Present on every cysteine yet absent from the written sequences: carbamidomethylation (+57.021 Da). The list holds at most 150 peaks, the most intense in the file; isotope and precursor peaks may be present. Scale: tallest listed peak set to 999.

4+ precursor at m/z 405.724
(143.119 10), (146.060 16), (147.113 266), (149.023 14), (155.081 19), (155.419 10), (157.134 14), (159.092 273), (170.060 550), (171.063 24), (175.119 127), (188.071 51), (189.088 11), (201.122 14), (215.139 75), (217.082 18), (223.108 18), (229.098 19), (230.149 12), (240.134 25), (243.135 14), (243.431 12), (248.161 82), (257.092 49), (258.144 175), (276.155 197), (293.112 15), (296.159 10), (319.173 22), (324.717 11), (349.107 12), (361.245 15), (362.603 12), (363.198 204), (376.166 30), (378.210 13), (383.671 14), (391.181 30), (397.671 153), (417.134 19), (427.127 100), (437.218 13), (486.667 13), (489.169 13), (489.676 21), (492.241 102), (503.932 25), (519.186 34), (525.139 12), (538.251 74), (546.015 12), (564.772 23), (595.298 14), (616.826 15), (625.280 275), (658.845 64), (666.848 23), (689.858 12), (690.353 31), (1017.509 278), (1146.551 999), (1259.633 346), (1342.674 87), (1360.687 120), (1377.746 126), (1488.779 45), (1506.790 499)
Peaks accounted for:
- y1, 147.113
- y2, 248.161
- y3, 361.245
- y11, 1377.746
- y12, 1506.790
- b2, 243.135
- b10, 1259.633
- y2-H2O, 230.149
- y12-H2O, 1488.779
- b3-H2O, 296.159
- a2, 215.139
What it could be: {"LEAIRREEFDITK": "90%"}
Share of listed intensity explained: 25%
Bonds covered: 5 of 12
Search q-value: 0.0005
Protein's organism: Caenorhabditis elegans
Measured neutral mass: 1618.867 Da
Order taken from the database: A3-D10

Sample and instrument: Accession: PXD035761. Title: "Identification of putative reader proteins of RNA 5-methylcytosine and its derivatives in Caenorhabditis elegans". The sample comes from Caenorhabditis elegans. Conditions of this sample: material: whole worm lysate, RNA bait pulldown; time: gravid adult; medium: NGM plates with E. coli HB101. The digesting enzyme was trypsin. Instrument | Q Exactive. Processing: isotope clusters collapsed and converted to charge 1; other peaks left as measured.